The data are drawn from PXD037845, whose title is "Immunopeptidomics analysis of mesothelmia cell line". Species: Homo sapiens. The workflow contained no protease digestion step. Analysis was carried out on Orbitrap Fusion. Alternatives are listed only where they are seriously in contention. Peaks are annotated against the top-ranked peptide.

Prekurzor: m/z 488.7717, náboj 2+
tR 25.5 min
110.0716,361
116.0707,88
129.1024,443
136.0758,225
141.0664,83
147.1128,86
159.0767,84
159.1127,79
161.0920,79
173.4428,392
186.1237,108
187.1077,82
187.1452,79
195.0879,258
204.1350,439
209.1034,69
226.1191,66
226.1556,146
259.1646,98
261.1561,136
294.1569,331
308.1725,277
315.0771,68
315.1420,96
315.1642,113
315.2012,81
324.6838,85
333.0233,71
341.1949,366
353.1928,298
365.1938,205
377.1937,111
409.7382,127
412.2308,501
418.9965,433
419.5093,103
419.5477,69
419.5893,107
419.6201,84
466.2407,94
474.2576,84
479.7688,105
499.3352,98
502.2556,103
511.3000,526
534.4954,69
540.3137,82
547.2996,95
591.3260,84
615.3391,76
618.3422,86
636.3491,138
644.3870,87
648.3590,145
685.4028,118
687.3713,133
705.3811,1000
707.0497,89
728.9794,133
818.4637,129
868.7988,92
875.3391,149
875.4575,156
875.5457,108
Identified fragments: y1 +K 147.1128, y2 +G 204.1350, y3 +H 341.1949, y4 +A 412.2308, y5 +V 511.3000, y6 +H 648.3590, y6^2 324.6838, y7 +G 705.3811, y7^2 353.1928, y8 +I 818.4637, y8^2 409.7382, b2 +GT 159.0767, b5 +IGH 466.2407, b7 +VA 636.3491, y1-H2O 129.1024, y2-H2O 186.1237, y2-NH3 187.1077, b2-H2O 141.0664, b6-H2O 547.2996, b7-H2O 618.3422, precursor-H2O^2 479.7688, int GH 195.0879, int AH 209.1034, int GHV 294.1569, int IGH 308.1725, int GHVA 365.1938, immonium H 110.0716
Top hit: GTIGHVAHGK (99%)
Elemental formula: C42H69N15O12
Theoretical neutral mass: 975.5250 Da
Error: +3.9 ppm
Matched intensity: 60%
Bonds covered: 8 of 9
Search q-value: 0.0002
Stretches of unproven order: G1-T2